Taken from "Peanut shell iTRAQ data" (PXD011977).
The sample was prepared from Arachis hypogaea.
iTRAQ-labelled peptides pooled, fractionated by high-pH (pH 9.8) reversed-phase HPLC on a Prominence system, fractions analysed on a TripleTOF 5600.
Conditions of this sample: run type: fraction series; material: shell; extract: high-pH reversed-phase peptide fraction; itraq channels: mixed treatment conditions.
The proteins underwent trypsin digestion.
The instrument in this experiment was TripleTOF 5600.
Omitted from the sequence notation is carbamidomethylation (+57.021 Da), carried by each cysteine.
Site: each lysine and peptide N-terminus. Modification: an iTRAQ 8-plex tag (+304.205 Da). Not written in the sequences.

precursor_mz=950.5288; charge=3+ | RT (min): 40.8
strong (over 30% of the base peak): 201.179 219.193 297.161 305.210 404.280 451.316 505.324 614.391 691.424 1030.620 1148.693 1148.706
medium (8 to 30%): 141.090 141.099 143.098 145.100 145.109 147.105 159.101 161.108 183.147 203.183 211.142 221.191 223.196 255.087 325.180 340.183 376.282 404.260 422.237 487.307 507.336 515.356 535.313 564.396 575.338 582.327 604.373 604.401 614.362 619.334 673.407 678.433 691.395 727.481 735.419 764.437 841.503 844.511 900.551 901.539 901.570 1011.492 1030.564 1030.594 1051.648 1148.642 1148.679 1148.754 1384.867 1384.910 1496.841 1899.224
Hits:
* VTVSPLELEDANEPPLNIYK, almost certain, 99%
Mods: only the fixed ones
Molecular formula: C115[13C]14H209N29[15N]2O40
Monoisotopic mass: 2848.5683 Da
Precursor mass error: -1.3 ppm
Matched intensity: 39%
Bond coverage: 11 of 19
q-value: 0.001
Order taken from the database: P5-L6, L8-E13, P15-L16, N17-I18
Ions assigned:
451.316: y_1
614.391: y_2
841.503: y_4
1051.648: y_6
1148.693: y_7
404.280: b_1
505.324: b_2
604.401: b_3
691.424: b_4
901.570: b_6
1030.620: b_7
673.407: b_4-H2O
376.282: a_1
340.183: int(PLE)
422.237: int(PPLN)
305.210: tag ion